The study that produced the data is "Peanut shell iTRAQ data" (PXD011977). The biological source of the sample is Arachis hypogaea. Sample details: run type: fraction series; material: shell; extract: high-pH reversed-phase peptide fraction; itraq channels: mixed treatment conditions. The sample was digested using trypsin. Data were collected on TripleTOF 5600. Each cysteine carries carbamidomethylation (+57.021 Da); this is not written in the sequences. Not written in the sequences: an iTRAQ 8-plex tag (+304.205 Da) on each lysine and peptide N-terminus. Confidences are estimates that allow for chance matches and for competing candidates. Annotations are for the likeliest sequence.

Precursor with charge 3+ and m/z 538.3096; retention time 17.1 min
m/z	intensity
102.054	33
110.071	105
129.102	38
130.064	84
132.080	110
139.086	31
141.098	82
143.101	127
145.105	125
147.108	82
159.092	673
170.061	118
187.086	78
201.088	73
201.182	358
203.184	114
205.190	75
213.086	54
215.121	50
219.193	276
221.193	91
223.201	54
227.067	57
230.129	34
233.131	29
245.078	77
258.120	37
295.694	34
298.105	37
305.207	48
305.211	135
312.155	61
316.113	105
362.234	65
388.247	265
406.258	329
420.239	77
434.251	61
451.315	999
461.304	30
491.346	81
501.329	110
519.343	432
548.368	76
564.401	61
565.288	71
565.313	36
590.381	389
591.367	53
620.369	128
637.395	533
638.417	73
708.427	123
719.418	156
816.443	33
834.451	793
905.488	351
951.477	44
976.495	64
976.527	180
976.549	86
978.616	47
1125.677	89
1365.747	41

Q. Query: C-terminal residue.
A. Lysine, symbol K.

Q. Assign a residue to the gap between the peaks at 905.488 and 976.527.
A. It works out to 71.039, which fits alanine (A) (residue mass 71.037).

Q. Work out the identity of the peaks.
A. 451.315 [y1 +K]; 637.395 [y2 +W]; 708.427 [y3 +A]; 406.258 [b1 +T]; 519.343 [b2 +L]; 590.381 [b3 +A]; 719.418 [b4 +E]; 834.451 [b5 +D]; 905.488 [b6 +A]; 976.527 [b7 +A]; 620.369 [y2-NH3]; 501.329 [b2-H2O]; 816.443 [b5-H2O]; 491.346 [a2]; 201.088 [int(AE)]; 227.067 [int(ED-H2O)]; 245.078 [int(ED)]; 298.105 [int(AED-H2O)]; 316.113 [int(AED)]; 102.054 [immonium E]; 159.092 [immonium W]; 305.211 [whole tag]

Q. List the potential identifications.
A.
- TLAEDAAWK (prob. 99%)

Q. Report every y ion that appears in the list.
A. y1, y2 and y3.

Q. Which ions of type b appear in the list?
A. b1, b2, b3, b4, b5, b6 and b7.

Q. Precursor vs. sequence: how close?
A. Expected m/z 538.3100; deviation -0.7 ppm.